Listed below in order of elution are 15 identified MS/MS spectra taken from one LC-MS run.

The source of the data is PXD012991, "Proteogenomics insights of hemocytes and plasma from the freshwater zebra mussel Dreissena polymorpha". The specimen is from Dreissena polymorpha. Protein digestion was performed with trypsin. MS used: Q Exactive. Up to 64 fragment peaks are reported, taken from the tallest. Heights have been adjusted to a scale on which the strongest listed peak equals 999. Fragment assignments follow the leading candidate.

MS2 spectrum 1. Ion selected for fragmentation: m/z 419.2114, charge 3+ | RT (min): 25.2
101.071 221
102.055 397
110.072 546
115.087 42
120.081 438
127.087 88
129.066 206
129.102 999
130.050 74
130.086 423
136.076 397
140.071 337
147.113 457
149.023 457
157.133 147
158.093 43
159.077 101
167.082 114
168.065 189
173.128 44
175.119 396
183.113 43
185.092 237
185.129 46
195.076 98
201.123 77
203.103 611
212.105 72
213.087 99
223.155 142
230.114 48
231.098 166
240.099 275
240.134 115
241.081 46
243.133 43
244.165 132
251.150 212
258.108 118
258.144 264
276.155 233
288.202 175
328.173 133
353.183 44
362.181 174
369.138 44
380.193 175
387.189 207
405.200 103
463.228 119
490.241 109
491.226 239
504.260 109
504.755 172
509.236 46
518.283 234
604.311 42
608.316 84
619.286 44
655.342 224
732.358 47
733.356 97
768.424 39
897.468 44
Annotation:
147.113  y1
276.155  y2
405.200  y3
203.103  y3 2+
518.283  y4
655.342  y5
328.173  y5 2+
768.424  y6
897.468  y7
231.098  b2
129.102  y1-H2O
130.086  y1-NH3
258.144  y2-H2O
387.189  y3-H2O
504.260  y8-H2O 2+
504.755  y8-NH3 2+
213.087  b2-H2O
362.181  internal EIH-H2O
380.193  internal EIH
509.236  internal HIEE
101.071  Q immonium
102.055  E immonium
110.072  H immonium
Rank 1: TEQEIHIEEK
Probability correct: 99%
Modified residues: none
Mass error: +2.5 ppm
Share of listed intensity explained: 51%
Bond coverage: 8 of 9
Source protein: 5'-AMP-activated protein kinase subunit beta-1 (DPMN_093875, A0A9D4L4X5)
Location: 299-308

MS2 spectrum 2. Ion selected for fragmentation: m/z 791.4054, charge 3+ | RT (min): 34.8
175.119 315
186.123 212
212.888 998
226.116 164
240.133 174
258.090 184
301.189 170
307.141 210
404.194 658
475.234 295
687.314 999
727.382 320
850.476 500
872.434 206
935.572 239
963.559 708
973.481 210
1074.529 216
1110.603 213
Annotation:
307.141  y2
404.194  y3
475.234  y4
687.314  y6
872.434  y8
973.481  y9
1074.529  y10
850.476  b8
963.559  b9
1110.603  b10
935.572  a9
186.123  internal GK
258.090  internal PC[+57.0215]
Rank 1: VGEPRPITIM[+15.9949]TSTTGKPDAPC[+57.0215]K
Probability correct: 90%
Modified residues: oxidation on M10 and carbamidomethylation on C21
Mass error: +2.9 ppm
Share of listed intensity explained: 69%
Bond coverage: 10 of 21
Source protein: Uncharacterized protein (DPMN_118122, A0A9D4JN80)
Location: 2212-2233

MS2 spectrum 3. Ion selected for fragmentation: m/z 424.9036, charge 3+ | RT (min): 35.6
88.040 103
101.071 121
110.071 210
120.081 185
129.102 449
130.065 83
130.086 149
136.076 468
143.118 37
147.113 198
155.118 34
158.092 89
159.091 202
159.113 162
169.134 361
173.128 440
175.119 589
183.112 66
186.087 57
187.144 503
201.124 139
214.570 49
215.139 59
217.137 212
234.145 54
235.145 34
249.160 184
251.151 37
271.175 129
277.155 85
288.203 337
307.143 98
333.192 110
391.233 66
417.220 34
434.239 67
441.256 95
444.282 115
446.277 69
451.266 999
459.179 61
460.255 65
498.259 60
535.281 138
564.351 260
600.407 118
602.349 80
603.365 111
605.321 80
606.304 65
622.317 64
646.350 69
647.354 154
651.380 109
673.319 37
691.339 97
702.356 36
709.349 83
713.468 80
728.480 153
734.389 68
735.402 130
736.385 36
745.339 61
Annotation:
175.119  y1
288.203  y2
451.266  y3
564.351  y4
651.380  y5
391.233  b3
535.281  b5
622.317  b6
709.349  b7
158.092  y1-NH3
271.175  y2-NH3
434.239  y3-NH3
460.255  b4-H2O
691.339  b7-H2O
136.076  Y immonium
Rank 1: KYVSGSSLYIR
Probability correct: 99%
Modified residues: none
Mass error: +1.2 ppm
Share of listed intensity explained: 37%
Bond coverage: 7 of 10

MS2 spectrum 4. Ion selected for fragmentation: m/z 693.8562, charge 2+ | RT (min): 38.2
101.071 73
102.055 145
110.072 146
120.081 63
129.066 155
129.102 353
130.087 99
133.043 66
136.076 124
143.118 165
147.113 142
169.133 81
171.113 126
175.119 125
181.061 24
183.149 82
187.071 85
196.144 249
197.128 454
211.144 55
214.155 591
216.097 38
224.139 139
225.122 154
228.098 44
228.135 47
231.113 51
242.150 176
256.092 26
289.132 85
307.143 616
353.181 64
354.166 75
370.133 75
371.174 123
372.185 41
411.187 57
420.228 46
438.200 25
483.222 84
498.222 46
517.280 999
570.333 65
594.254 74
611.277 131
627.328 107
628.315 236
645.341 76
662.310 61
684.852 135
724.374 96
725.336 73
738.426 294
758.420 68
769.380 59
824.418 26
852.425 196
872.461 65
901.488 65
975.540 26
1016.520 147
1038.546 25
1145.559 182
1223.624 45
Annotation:
147.113  y1
307.143  y2
420.228  y3
517.280  y4
645.341  y5
758.420  y6
872.461  y7
1016.520  y9
1145.559  y10
242.150  b2
129.102  y1-H2O
130.087  y1-NH3
289.132  y2-H2O
628.315  y5-NH3
224.139  b2-H2O
225.122  b2-NH3
353.181  b3-H2O
354.166  b3-NH3
411.187  b4-NH3
498.222  b5-NH3
611.277  b6-H2O
852.425  b8-H2O
101.071  a1
214.155  a2
684.852  precursor-H2O 2+
183.149  internal PI-CO
187.071  internal EG
211.144  internal PI
228.135  internal NI
371.174  internal PIC[+57.0215]
372.185  internal GSNI
102.055  E immonium
133.043  C(cam) immonium
Rank 1: QIEGSNIQPIC[+57.0215]K
Probability correct: 99%
Modified residues: carbamidomethylation on C11
Mass error: +0.4 ppm
Share of listed intensity explained: 65%
Bond coverage: 9 of 11
Source protein: C2 domain-containing protein (DPMN_167847, A0A9D4F1H5)
Location: 14-25
Probable second peptide in the scan: GLASSQGQEGGAHYPAPGLGAR (3+), giving b2 171.113, y1 175.119, y6 570.333, y8 738.426, y9 901.488, y10 1038.546, y13 1223.624

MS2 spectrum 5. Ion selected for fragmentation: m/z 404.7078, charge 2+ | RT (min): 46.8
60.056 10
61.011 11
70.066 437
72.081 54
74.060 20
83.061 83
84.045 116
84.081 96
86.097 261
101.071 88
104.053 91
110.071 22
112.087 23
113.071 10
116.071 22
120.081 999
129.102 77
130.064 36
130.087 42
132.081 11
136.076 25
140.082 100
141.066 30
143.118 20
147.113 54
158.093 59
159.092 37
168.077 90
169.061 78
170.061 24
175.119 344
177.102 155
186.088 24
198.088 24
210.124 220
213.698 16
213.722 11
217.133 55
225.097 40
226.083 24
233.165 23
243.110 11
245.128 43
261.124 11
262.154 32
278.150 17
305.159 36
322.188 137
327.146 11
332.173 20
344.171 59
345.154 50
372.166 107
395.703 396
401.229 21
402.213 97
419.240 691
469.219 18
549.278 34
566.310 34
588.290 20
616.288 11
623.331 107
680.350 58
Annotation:
175.119  y1
322.188  y2
419.240  y3
566.310  y4
623.331  y5
680.350  y6
186.088  b2
243.110  b3
305.159  y2-NH3
401.229  y3-H2O
402.213  y3-NH3
549.278  y4-NH3
168.077  b2-H2O
169.061  b2-NH3
225.097  b3-H2O
226.083  b3-NH3
372.166  b4-H2O
469.219  b5-H2O
616.288  b6-H2O
101.071  a1
158.093  a2
395.703  precursor-H2O 2+
217.133  internal FP-CO
245.128  internal FP
70.066  P immonium
84.045  Q-NH3 immonium
112.087  R-NH3 immonium
120.081  F immonium
Rank 1: QGGFPFR
Probability correct: 99%
Modified residues: none
Mass error: -2.1 ppm
Share of listed intensity explained: 70%
Bond coverage: 6 of 6
Source protein: Galectin (DPMN_127219, A0A9D4H1M0)
Location: 235-241

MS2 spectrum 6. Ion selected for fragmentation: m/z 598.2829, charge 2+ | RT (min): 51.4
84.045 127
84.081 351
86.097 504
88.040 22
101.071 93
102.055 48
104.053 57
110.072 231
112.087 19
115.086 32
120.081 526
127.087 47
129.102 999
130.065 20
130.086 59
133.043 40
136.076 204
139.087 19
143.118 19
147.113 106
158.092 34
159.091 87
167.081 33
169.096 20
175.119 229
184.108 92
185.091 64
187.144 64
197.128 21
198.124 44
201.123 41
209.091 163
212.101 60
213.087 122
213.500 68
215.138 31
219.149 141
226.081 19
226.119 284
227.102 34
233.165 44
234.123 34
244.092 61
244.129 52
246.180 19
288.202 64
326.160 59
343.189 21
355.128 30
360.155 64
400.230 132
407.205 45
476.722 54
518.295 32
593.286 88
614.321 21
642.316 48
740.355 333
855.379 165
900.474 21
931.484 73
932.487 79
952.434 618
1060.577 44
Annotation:
175.119  y1
407.205  y3
593.286  y4
740.355  y5
855.379  y6
952.434  y7
476.722  y7 2+
244.129  b2
158.092  y1-NH3
226.119  b2-H2O
227.102  b2-NH3
88.040  a1
360.155  internal PDF
84.081  K-NH3 immonium
104.053  M immonium
112.087  R-NH3 immonium
120.081  F immonium
159.091  W immonium
Rank 1: DKPDFWMTR
Probability correct: 99%
Modified residues: none
Mass error: +1.7 ppm
Share of listed intensity explained: 42%
Bond coverage: 6 of 8
Source protein: Actin-related protein 2 (DPMN_071390, A0A9D3Z2V3)
Location: 367-375

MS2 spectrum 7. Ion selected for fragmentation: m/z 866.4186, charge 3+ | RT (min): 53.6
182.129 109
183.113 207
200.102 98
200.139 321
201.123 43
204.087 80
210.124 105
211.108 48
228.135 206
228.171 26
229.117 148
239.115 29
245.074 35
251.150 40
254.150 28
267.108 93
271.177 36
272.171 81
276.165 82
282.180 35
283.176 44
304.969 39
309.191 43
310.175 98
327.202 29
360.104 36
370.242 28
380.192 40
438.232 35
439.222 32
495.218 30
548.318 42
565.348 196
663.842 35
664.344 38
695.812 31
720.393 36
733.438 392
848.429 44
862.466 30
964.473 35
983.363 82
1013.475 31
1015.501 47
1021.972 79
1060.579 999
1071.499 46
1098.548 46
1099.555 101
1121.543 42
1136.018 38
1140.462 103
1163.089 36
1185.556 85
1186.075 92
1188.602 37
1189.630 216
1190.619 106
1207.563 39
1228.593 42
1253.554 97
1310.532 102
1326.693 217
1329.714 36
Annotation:
272.171  y2
565.348  y5
283.176  y5 2+
733.438  y7
862.466  y8
1060.579  y10
1189.630  y11
1326.693  y12
663.842  y12 2+
720.393  y13 2+
964.473  y17 2+
1021.972  y18 2+
1071.499  y19 2+
1136.018  y20 2+
1185.556  y21 2+
228.135  b2
327.202  b3
548.318  y5-NH3
1013.475  y18-NH3 2+
210.124  b2-H2O
211.108  b2-NH3
309.191  b3-H2O
310.175  b3-NH3
438.232  b4-H2O
439.222  b4-NH3
1140.462  b10-H2O
1253.554  b11-H2O
695.812  b12-H2O 2+
200.139  a2
201.123  internal VE-CO
229.117  internal VE
239.115  internal HE-CO
251.150  internal IH
267.108  internal HE
360.104  internal DED
380.192  internal IHE
495.218  internal EDIH
664.344  y12 2+ isotope
Rank 1: QVVEVDEDEDIHEPTEPAPPVPR
Probability correct: 99%
Modified residues: none
Mass error: +1.8 ppm
Share of listed intensity explained: 72%
Bond coverage: 13 of 22
Source protein: DBB domain-containing protein (DPMN_035149, A0A9D4RKN4)
Location: 452-474

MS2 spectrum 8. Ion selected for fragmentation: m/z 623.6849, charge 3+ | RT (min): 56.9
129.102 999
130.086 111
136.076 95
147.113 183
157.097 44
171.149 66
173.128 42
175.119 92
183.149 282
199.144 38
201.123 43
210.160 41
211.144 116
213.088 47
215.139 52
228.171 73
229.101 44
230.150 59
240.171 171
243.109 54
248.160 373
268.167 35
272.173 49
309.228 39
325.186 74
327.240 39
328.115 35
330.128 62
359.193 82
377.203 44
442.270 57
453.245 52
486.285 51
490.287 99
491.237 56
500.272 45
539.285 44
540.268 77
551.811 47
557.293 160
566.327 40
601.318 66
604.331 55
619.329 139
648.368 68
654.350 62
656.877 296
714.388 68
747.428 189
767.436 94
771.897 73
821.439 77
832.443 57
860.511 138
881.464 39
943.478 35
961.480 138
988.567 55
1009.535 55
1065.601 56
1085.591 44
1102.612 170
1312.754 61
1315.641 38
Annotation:
147.113  y1
248.160  y2
377.203  y3
490.287  y4
619.329  y5
747.428  y6
860.511  y7
988.567  y8
1102.612  y9
551.811  y9 2+
1312.754  y11
656.877  y11 2+
714.388  y12 2+
771.897  y13 2+
821.439  y14 2+
228.171  b2
327.240  b3
442.270  b4
557.293  b5
654.350  b6
767.436  b7
881.464  b8
1009.535  b9
129.102  y1-H2O
130.086  y1-NH3
230.150  y2-H2O
359.193  y3-H2O
601.318  y5-H2O
1085.591  y9-NH3
648.368  y11-NH3 2+
210.160  b2-H2O
211.144  b2-NH3
309.228  b3-H2O
539.285  b5-H2O
540.268  b5-NH3
171.149  internal VV-CO
199.144  internal VV
213.088  internal DP
243.109  internal NQ
325.186  internal PLN
328.115  internal DDP
330.128  internal VDD
453.245  internal PLNQ
500.272  internal KELE
566.327  internal PLNQI
Rank 1: KVVDDPLNQIKELETK
Probability correct: 99%
Modified residues: none
Mass error: +3.9 ppm
Share of listed intensity explained: 77%
Bond coverage: 14 of 15
Source protein: Uncharacterized protein (DPMN_104256, A0A9D4HA20)
Location: 35-50

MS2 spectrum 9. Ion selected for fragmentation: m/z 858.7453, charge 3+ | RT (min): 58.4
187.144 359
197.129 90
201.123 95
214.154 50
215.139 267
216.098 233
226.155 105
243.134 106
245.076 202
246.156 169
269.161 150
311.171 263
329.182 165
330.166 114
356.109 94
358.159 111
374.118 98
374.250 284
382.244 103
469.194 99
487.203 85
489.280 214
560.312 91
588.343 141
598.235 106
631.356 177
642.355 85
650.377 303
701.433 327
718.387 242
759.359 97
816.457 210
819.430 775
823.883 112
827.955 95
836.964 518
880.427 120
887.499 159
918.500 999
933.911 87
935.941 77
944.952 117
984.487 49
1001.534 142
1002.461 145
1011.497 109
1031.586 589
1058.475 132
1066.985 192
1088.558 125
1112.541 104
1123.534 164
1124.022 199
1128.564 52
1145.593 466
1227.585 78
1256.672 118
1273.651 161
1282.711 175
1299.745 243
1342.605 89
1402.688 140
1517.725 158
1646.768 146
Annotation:
246.156  y2
374.250  y3
489.280  y4
588.343  y5
701.433  y6
816.457  y7
887.499  y8
1001.534  y9
1088.558  y10
1145.593  y11
1273.651  y12
1402.688  y13
1517.725  y14
759.359  y14 2+
1646.768  y15
823.883  y15 2+
880.427  y16 2+
944.952  y17 2+
1002.461  y18 2+
1066.985  y19 2+
1123.534  y20 2+
201.123  b2
329.182  b3
1128.564  y11-NH3
935.941  y17-H2O 2+
1058.475  y19-NH3 2+
311.171  b3-H2O
356.109  internal EDE-H2O
358.159  internal LED
374.118  internal EDE
487.203  internal LEDE
Rank 1: ISQLEDELEDEQGSNADLVDKAR
Probability correct: 99%
Modified residues: none
Mass error: +1.9 ppm
Share of listed intensity explained: 41%
Bond coverage: 20 of 22
Source protein: Myosin motor domain-containing protein (DPMN_026642, A0A9D4RDQ0)
Location: 1631-1653

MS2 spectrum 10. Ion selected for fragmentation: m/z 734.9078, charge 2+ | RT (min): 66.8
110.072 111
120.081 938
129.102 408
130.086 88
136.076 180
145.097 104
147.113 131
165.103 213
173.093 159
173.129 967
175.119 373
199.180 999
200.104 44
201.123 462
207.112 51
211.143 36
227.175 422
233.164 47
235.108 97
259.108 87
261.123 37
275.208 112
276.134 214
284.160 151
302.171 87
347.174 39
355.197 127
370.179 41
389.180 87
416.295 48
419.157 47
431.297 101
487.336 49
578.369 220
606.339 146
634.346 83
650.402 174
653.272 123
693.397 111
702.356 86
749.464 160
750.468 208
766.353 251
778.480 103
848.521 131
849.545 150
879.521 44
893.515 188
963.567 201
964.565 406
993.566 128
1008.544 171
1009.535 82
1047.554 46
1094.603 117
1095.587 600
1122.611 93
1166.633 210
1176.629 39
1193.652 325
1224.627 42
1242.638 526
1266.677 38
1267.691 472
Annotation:
147.113  y1
275.208  y2
431.297  y4
578.369  y5
693.397  y6
893.515  y8
1008.544  y9
1095.587  y10
1242.638  y11
227.175  b2
129.102  y1-H2O
130.086  y1-NH3
1224.627  y11-H2O
199.180  a2
120.081  F immonium
Rank 1: LIFSDSIDFGVKK
Probability correct: 99%
Modified residues: none
Mass error: +2.5 ppm
Share of listed intensity explained: 40%
Bond coverage: 9 of 12
Source protein: Uncharacterized protein (DPMN_114026, A0A9D4KJ51)
Location: 848-860
Probable second peptide in the scan: TVTAMDVVYALKR (2+), giving y1 175.119, b2 201.123, b3 302.171, y4 487.336, y5 650.402, y6 749.464, y8 963.567, y9 1094.603

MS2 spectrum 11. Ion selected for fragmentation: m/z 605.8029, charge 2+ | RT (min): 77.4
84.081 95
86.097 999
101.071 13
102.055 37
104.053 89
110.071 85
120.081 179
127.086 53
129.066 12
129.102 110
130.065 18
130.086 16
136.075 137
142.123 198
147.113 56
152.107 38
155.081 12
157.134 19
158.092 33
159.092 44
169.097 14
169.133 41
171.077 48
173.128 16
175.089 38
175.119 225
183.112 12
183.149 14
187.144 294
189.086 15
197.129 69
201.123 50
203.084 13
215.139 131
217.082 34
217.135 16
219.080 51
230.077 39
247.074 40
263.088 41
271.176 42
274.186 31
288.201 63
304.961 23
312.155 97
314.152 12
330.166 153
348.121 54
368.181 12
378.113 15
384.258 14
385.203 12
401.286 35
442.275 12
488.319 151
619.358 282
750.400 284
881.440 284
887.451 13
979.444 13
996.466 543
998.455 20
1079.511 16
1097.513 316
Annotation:
175.119  y1
288.201  y2
401.286  y3
488.319  y4
619.358  y5
750.400  y6
881.440  y7
996.466  y8
1097.513  y9
215.139  b2
330.166  b3
158.092  y1-NH3
271.176  y2-NH3
384.258  y3-NH3
979.444  y8-NH3
1079.511  y9-H2O
197.129  b2-H2O
312.155  b3-H2O
187.144  a2
173.128  internal SL-CO
183.112  internal SL-H2O
189.086  internal TD-CO
201.123  internal SL
217.082  internal TD
219.080  internal MS
247.074  internal DM
263.088  internal MM
348.121  internal TDM
378.113  internal DMM
86.097  L/I immonium
104.053  M immonium
Rank 1: ITDMMMSLLR
Probability correct: 99%
Modified residues: none
Mass error: -0.6 ppm
Share of listed intensity explained: 75%
Bond coverage: 9 of 9
Source protein: Kinesin-like protein (DPMN_149554, A0A9D4FG70)
Location: 563-572

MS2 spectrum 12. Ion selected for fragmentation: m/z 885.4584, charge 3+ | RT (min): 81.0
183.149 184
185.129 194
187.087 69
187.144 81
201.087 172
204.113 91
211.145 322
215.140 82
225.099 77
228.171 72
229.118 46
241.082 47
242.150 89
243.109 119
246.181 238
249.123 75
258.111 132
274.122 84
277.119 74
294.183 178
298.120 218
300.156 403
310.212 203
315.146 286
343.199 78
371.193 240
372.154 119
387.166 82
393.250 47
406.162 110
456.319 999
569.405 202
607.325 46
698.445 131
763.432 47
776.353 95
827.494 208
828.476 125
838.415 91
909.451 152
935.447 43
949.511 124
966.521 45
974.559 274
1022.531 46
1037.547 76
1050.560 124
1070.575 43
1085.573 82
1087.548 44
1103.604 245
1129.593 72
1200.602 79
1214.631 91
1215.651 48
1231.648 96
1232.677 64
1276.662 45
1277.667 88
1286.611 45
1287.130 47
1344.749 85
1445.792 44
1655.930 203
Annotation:
246.181  y2
456.319  y4
569.405  y5
698.445  y6
827.494  y7
974.559  y8
1103.604  y9
1231.648  y10
1344.749  y11
1445.792  y12
1655.930  y14
828.476  y14 2+
1070.575  y18 2+
201.087  b2
387.166  b3
228.171  y2-H2O
1214.631  y10-NH3
607.325  y10-H2O 2+
310.212  internal PLV
343.199  internal TLQ
371.193  internal LQE
406.162  internal EFE
Rank 1: AEWQM[+15.9949]LSHPLTLQEFEELPLVK
Probability correct: 99%
Modified residues: oxidation on M5
Mass error: +2.7 ppm
Share of listed intensity explained: 47%
Bond coverage: 14 of 21
Source protein: Transglutaminase-like domain-containing protein (DPMN_165243, A0A9D4EVQ6)
Location: 213-234

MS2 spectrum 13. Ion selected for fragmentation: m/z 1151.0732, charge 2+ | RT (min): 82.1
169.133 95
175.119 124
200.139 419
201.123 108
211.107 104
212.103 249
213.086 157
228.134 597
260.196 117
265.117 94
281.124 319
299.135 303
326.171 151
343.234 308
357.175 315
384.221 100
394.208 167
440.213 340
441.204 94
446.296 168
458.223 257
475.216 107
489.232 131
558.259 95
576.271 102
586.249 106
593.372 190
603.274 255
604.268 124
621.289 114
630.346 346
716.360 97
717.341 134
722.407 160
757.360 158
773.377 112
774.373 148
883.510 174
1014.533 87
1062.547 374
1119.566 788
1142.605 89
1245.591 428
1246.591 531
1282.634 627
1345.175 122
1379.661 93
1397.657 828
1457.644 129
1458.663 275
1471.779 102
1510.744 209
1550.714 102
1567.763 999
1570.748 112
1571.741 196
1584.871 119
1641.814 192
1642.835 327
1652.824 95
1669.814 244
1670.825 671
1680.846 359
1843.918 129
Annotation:
260.196  y2
446.296  y4
593.372  y5
722.407  y6
1062.547  y9
1119.566  y10
1282.634  y11
1397.657  y12
1510.744  y13
1567.763  y14
1680.846  y15
1843.918  y16
228.134  b2
357.175  b3
458.223  b4
621.289  b5
1379.661  y12-H2O
211.107  b2-NH3
440.213  b4-H2O
603.274  b5-H2O
716.360  b6-H2O
717.341  b6-NH3
773.377  b7-H2O
774.373  b7-NH3
200.139  a2
212.103  internal PN
265.117  internal TY
Rank 1: NLETYLGIDYGPNEEFSVLK
Probability correct: 99%
Modified residues: none
Mass error: +4.6 ppm
Share of listed intensity explained: 54%
Bond coverage: 14 of 19
Source protein: Glucosidase 2 subunit beta (DPMN_056755, A0A9D4CV50)
Location: 359-378

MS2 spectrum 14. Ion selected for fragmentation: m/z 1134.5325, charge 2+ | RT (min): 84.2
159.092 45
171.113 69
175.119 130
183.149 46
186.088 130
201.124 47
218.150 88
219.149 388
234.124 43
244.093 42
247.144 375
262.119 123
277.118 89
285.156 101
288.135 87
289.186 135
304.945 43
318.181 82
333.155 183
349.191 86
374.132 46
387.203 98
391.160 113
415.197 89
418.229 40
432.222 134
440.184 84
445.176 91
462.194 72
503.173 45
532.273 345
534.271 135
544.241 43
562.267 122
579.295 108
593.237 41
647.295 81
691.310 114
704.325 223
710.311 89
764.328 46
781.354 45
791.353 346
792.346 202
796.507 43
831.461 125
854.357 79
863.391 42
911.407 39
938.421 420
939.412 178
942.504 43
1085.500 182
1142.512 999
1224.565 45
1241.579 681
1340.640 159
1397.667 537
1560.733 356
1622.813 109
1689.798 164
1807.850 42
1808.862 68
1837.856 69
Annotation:
218.150  y2
289.186  y3
418.229  y4
532.273  y5
647.295  y6
704.325  y7
791.353  y8
938.421  y9
1085.500  y10
1142.512  y11
1241.579  y12
1340.640  y13
1397.667  y14
1560.733  y15
247.144  b2
318.181  b3
432.222  b4
579.295  b5
201.124  y2-NH3
1224.565  y12-NH3
415.197  b4-NH3
562.267  b5-NH3
691.310  b6-NH3
219.149  a2
171.113  internal VA
186.088  internal AN
234.124  internal NF-CO
244.093  internal NE
262.119  internal NF
277.118  internal FE
285.156  internal VAN
333.155  internal ANF
374.132  internal SGDN
391.160  internal NFE
440.184  internal FEY
Rank 1: FVANFEYGVVGFFSGDNEAAK
Probability correct: 99%
Modified residues: none
Mass error: -1.3 ppm
Share of listed intensity explained: 75%
Bond coverage: 18 of 20
Source protein: Protein disulfide-isomerase (DPMN_114495, A0A9D4QRL5)
Location: 140-160

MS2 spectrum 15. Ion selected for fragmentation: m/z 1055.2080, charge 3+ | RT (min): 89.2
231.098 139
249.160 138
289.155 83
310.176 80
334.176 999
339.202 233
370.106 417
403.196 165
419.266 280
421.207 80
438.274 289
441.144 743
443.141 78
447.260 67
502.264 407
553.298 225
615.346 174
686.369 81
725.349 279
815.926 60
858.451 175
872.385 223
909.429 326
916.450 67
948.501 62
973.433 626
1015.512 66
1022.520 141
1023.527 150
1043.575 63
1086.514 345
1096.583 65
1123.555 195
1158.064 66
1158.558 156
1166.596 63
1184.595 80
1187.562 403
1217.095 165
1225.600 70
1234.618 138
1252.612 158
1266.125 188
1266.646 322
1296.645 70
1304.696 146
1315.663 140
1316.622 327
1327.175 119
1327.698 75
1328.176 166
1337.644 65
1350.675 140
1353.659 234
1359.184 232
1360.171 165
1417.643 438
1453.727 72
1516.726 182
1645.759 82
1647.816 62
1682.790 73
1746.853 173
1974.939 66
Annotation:
310.176  y2
438.274  y3
553.298  y4
725.349  y6
872.385  y7
973.433  y8
1086.514  y9
1187.562  y10
1316.622  y11
1417.643  y12
1516.726  y13
1645.759  y14
1974.939  y17
1266.125  y22 2+
1315.663  y23 2+
1359.184  y24 2+
334.176  b3
447.260  b4
948.501  b9
1304.696  b12
909.429  y8-CH4SO
1022.520  y9-CH4SO
1252.612  y11-CH4SO
1353.659  y12-CH4SO
1327.175  y24-CH4SO 2+
1350.675  y24-NH3 2+
615.346  b6-H2O
1043.575  b10-H2O
815.926  b15-NH3 2+
419.266  a4
231.098  internal TE
421.207  internal GYIS
1023.527  y9-CH4SO isotope
Rank 1: LGYISVVDTLKDITEVTETITM[+15.9949]GDDKYK
Probability correct: 99%
Modified residues: oxidation on M22
Mass error: +4.0 ppm
Share of listed intensity explained: 60%
Bond coverage: 19 of 27
Source protein: Ankyrin (DPMN_032706, A0A9D4RKC4)
Location: 792-819